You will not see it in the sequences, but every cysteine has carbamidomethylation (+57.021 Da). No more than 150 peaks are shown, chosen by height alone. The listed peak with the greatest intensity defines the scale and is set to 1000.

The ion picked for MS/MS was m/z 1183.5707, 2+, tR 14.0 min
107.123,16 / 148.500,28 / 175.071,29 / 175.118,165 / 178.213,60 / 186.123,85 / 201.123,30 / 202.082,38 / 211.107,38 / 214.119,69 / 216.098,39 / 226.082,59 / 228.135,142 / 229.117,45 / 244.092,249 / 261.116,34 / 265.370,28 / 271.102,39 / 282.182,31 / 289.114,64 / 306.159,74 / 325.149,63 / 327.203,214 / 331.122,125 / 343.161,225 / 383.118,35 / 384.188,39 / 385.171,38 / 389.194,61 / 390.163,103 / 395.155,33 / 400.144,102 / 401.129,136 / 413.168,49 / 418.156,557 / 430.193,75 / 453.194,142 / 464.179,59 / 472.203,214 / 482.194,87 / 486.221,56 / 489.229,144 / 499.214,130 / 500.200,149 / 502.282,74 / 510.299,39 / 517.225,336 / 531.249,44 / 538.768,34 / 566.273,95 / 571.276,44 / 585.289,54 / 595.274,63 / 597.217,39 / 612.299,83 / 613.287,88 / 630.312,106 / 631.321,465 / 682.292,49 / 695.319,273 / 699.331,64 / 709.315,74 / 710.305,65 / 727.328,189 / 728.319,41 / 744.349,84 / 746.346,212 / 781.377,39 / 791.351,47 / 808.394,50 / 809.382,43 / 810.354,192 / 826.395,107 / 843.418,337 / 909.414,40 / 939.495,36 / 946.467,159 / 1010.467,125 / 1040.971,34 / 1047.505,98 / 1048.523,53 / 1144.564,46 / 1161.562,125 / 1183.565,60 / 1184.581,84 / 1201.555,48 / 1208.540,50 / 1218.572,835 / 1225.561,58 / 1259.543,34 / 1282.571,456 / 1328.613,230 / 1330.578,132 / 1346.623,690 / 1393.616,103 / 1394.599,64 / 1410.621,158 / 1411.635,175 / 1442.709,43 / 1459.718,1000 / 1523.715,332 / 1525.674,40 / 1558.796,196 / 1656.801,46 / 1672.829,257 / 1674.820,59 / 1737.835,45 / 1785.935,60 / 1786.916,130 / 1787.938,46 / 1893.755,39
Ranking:
  SSNEVLNVIQGNTTVDELM[Oxidation]MR (95%)
Theoretical neutral mass: 2365.1254 Da
Residues whose order the peaks leave open: N12-T13
Assigned peaks:
175.07 → b2
175.12 → y1
261.12 → a3
271.10 → b3-H2O
289.11 → b3
306.16 → y2
325.15 → internal NEV-H2O
327.20 → internal VLN
331.12 → internal SNE
343.16 → internal NEV
389.19 → y3-CH4SO
390.16 → a4
400.14 → b4-H2O
401.13 → b4-NH3
418.16 → b4
430.19 → internal SNEV
453.19 → y3
489.23 → a5
499.21 → b5-H2O
500.20 → b5-NH3
502.28 → y4-CH4SO
517.23 → b5
566.27 → y4
612.30 → b6-H2O
613.29 → y10^2+
630.31 → b6
631.32 → y5-CH4SO
695.32 → y5
727.33 → b7-NH3
744.35 → b7
746.35 → y6-CH4SO
810.35 → y6
826.40 → b8-NH3
843.42 → b8
909.41 → y7
946.47 → y8-CH4SO
1010.47 → y8
1047.51 → y9-CH4SO
1183.57 → precursor^2+
1218.57 → y11-CH4SO
1225.56 → y10
1282.57 → y11
1393.62 → y12-NH3
1410.62 → y12
1411.64 → y12 13C
1459.72 → y13-CH4SO
1523.72 → y13
1558.80 → y14-CH4SO
1672.83 → y15-CH4SO

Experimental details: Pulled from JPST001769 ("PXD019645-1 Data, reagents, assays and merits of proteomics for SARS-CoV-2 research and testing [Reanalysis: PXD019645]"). Proteins were digested with trypsin. MS instrument: Orbitrap Fusion Lumos.